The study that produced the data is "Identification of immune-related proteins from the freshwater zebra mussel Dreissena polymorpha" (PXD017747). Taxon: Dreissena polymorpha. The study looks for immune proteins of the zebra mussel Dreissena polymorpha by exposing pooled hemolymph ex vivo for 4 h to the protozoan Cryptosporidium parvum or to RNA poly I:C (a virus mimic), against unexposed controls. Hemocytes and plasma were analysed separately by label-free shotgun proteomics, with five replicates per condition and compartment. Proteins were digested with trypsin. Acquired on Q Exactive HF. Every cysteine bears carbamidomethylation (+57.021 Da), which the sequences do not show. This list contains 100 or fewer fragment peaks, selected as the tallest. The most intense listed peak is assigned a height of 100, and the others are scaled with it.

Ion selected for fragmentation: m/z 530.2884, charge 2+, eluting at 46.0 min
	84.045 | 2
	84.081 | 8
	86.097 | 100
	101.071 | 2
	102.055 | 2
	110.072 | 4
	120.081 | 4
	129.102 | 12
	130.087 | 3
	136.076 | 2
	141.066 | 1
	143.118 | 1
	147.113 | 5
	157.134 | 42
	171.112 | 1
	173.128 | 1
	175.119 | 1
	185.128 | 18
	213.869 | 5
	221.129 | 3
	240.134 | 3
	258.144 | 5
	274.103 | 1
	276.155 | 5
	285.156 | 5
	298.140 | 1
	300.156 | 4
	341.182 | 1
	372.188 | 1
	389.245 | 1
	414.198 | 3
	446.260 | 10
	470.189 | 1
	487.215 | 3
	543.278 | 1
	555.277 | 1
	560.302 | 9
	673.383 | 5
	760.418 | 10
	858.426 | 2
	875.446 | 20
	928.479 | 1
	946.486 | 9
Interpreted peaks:
84.045 → immonium E-H2O
84.081 → immonium K-NH3
86.097 → immonium L/I
102.055 → immonium E
129.102 → y1-H2O
130.087 → y1-NH3
143.118 → int GL-CO
147.113 → y1
157.134 → a2
171.112 → int GL
185.128 → b2
258.144 → y2-H2O
274.103 → int ADS
276.155 → y2
285.156 → int LNG
300.156 → b3
372.188 → int SLNG
389.245 → y3
414.198 → int NGLE
446.260 → y4
543.278 → y5-NH3
560.302 → y5
673.383 → y6
760.418 → y7
858.426 → y8-NH3
875.446 → y8
928.479 → y9-H2O
946.486 → y9
Best candidate: LADSLNGLEK
Confidence in the match: 99%
Lower-ranked matches: none
Molecular formula: C45H78N12O17
Precursor error: +1.4 ppm
Bond coverage: 9 of 9
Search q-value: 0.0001
Order taken from the database: none